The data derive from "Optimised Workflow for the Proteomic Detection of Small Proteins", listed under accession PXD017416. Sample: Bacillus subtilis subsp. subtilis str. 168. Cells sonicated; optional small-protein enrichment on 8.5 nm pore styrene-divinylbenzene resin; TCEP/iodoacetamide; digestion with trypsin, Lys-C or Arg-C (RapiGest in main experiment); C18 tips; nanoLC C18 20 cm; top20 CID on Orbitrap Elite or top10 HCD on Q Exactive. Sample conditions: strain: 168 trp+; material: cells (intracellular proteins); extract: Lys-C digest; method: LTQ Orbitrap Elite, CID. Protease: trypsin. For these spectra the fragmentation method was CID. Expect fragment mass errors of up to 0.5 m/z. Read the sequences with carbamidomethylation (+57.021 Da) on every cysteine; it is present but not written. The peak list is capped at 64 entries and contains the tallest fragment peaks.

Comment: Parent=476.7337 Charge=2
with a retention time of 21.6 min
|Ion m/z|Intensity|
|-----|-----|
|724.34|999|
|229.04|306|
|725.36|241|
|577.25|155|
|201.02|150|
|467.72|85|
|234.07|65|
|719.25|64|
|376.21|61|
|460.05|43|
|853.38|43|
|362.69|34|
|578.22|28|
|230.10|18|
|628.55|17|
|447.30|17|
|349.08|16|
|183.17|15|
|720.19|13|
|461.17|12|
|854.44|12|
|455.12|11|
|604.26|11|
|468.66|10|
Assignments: y2 +SK 234.07 | y5 +VED 577.25 | y6 +F 724.34 | y6(2+) 362.69 | y7 +E 853.38 | b2 +VE 229.04 | b3 +F 376.21 | b5 +VE 604.26 | b6 +D 719.25 | y4-H2O 460.05 | a2 201.02 | precursor-H2O(2+) 467.72 | y5 isotope 578.22 | b6 isotope 720.19 | y6 isotope 725.36 | y7 isotope 854.44
Sequence: VEFVEDSK
Conf.: almost certain
Error: -2.2 ppm
Intensity explained: 95%
Backbone bonds with an ion: 5 of 7
Precursor neutral mass: 951.453 Da
Specificity: one end was not made by the enzyme
Order not fixed by the main ion series: V4-E5, S7-K8